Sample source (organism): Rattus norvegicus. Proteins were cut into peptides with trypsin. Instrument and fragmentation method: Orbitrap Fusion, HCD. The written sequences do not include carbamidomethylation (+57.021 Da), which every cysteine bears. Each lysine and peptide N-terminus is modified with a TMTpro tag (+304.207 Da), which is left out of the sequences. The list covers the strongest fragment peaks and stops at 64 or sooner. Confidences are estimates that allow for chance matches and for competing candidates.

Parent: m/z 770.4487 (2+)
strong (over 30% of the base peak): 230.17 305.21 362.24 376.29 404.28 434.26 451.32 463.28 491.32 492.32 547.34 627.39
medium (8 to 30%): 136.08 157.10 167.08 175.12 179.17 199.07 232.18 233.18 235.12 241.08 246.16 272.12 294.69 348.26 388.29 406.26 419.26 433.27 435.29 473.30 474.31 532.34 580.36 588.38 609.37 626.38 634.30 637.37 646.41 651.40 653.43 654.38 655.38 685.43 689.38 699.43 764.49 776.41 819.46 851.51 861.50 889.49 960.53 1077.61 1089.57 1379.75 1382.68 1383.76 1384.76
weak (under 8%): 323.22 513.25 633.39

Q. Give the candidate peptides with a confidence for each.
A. {"GTPESLAEK": "99%"}

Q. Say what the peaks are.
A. 305.21 cleaved tag | 362.24 b1 | 435.29 a2 | 451.32 y1 | 463.28 b2 | 532.34 a3 | 580.36 y2 | 633.39 y3-H2O | 651.40 y3 | 689.38 b4 | 764.49 y4 | 776.41 b5 | 851.51 y5 | 861.50 a6 | 889.49 b6 | 960.53 b7 | 1077.61 y7 | 1089.57 b8

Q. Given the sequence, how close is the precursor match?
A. m/z calculated: 770.4473. Resulting error: +1.8 ppm.